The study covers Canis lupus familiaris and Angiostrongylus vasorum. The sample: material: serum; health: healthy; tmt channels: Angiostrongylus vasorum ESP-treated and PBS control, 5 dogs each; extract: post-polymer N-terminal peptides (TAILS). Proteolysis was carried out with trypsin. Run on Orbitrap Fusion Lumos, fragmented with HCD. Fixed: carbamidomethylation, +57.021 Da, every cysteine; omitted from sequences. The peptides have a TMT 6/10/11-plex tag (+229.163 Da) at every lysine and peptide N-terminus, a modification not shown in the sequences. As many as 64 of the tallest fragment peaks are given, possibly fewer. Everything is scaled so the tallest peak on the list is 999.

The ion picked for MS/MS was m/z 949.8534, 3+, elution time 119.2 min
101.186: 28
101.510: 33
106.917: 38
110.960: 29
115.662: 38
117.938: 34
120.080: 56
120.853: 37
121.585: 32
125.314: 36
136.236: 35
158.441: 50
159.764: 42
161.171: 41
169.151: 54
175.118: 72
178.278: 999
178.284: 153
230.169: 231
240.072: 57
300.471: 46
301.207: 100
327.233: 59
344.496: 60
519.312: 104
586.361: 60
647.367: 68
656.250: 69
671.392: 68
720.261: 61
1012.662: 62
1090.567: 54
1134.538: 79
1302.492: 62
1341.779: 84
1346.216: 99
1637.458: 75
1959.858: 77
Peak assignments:
- 175.118: y1
- 1341.779: y9
- 671.392: y9^2
- 301.207: b1
- 519.312: b3
- 647.367: b4
- 120.080: immonium F
- 230.169: cleaved tag
Best candidate: AAFQDNEQLFLGKYLYEIAR (0.85)
Mods: only the fixed ones
Precursor mass error: +0.4 ppm
Bond coverage: 5 of 19
Neutral mass: 2846.538 Da
Residues the ladder does not order: A2-F3, D5-L11, G12-A19